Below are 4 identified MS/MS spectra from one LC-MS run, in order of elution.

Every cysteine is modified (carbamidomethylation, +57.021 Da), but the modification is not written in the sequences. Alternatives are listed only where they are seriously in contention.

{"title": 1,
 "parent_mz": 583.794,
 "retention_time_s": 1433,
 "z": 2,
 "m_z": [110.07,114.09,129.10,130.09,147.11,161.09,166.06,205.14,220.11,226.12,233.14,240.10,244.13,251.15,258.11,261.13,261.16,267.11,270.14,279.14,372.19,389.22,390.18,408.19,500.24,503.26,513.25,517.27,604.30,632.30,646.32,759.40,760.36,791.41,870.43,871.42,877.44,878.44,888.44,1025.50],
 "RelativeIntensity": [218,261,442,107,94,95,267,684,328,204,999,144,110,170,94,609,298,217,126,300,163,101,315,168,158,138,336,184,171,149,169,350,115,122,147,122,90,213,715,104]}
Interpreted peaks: 147.11: y1; 261.16: y2; 389.22: y3; 517.27: y4; 646.32: y5; 759.40: y6; 888.44: y7; 1025.50: y8; 513.25: y8^2; 279.14: b2; 408.19: b3; 129.10: y1-H2O; 130.09: y1-NH3; 244.13: y2-NH3; 372.19: y3-NH3; 500.24: y4-NH3; 870.43: y7-H2O; 871.42: y7-NH3; 390.18: b3-H2O; 503.26: b4-H2O; 632.30: b5-H2O; 760.36: b6-H2O; 114.09: a1; 251.15: a2; 240.10: internal EQ-H2O; 258.11: internal EQ; 267.11: internal HE; 110.07: immonium H
Best match: [Acetyl]-VHELEQQNK [99%]
Modified residues: acetylation on the N-terminus; Elemental formula: C49H79N15O18; Calculated monoisotopic mass: 1165.5728 Da; Protein's organism: Homo sapiens; Observed mass: 1165.573 Da

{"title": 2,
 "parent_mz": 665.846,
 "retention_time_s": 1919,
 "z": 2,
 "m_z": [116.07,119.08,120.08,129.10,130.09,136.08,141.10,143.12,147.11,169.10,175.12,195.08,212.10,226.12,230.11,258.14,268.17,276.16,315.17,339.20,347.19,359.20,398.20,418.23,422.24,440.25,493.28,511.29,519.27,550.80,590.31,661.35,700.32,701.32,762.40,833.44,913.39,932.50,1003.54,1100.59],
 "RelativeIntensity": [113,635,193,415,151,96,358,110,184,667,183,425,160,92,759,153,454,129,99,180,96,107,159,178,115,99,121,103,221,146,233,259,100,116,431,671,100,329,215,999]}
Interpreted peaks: 147.11: y1; 276.16: y2; 347.19: y3; 418.23: y4; 519.27: y5; 590.31: y6; 661.35: y7; 762.40: y8; 833.44: y9; 932.50: y10; 1003.54: y11; 1100.59: y12; 550.80: y12^2; 230.11: b2; 398.20: b4; 129.10: y1-H2O; 130.09: y1-NH3; 258.14: y2-H2O; 212.10: b2-H2O; 141.10: internal PA-CO; 169.10: internal PA; 226.12: internal QP; 268.17: internal PAV; 315.17: internal ATAA; 339.20: internal PAVA; 440.25: internal PAVAT; 511.29: internal PAVATA
Best match: TQPAVATAATAAEK via the M+1 peak [90%]
Modified residues: none; Elemental formula: C56H96N16O21; Calculated monoisotopic mass: 1328.6936 Da; Protein's organism: Homo sapiens; Observed mass: 1329.677 Da (M+1 peak)

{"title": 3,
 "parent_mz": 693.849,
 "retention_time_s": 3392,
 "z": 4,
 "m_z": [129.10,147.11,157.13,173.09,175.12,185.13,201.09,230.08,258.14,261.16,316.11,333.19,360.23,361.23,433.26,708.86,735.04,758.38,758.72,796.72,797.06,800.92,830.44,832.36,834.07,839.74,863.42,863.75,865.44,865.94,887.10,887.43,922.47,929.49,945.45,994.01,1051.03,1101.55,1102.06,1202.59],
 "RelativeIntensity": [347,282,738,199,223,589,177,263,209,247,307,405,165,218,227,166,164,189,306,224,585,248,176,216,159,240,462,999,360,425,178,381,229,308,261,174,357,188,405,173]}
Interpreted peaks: 175.12: y1; 708.86: y12^2; 800.92: y14^2; 865.44: y15^2; 929.49: y16^2; 994.01: y17^2; 1051.03: y18^2; 1101.55: y19^2; 758.38: y20^3; 796.72: y21^3; 839.74: y22^3; 863.42: y23^3; 887.10: y24^3; 185.13: b2; 157.13: a2; 316.11: internal AED; 758.72: y20^3 13C; 797.06: y21^3 13C; 863.75: y23^3 13C; 865.94: y15^2 13C; 887.43: y24^3 13C; 1102.06: y19^2 13C
Best match: LAAEDATNEKQ[Deamidated]ALQGEREGLEETLR [98%]
Modified residues: deamidation on Q11; Elemental formula: C114H190N34O46; Calculated monoisotopic mass: 2771.3573 Da; Protein's organism: Homo sapiens; Observed mass: 2771.367 Da

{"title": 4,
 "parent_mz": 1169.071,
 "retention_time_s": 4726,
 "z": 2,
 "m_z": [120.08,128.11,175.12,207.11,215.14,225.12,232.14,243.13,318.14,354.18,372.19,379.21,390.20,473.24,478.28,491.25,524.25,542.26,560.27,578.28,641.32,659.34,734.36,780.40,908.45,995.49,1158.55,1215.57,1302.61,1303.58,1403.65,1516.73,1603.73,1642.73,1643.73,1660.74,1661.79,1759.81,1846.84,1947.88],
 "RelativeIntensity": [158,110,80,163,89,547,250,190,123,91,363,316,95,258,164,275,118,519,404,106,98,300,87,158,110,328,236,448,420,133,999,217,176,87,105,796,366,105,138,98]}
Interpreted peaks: 175.12: y1; 232.14: y2; 379.21: y3; 478.28: y4; 780.40: y7; 995.49: y9; 1158.55: y10; 1215.57: y11; 1302.61: y12; 1403.65: y13; 1516.73: y14; 243.13: b2; 390.20: b3; 491.25: b4; 578.28: b5; 225.12: b2-H2O; 372.19: b3-H2O; 473.24: b4-H2O; 560.27: b5-H2O; 659.34: b6-H2O; 128.11: a1; 215.14: a2; 120.08: immonium F
Best match: [Acetyl]-LSFTSVGSITSGYSQSSQVFGR [99%]
Modified residues: acetylation on the N-terminus; Elemental formula: C102H157N27O36; Calculated monoisotopic mass: 2336.1285 Da; Protein's organism: Homo sapiens; Observed mass: 2336.127 Da

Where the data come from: The sample derives from Homo sapiens. Experimental condition: clinical group: histologically normal; time: adult; material: spinal cord; extract: SDS-PAGE gel protein fractionation; method: gel fractionation, LTQ Orbitrap Elite; fraction: 11. The enzyme used for digestion was trypsin. For these spectra the fragmentation method was HCD.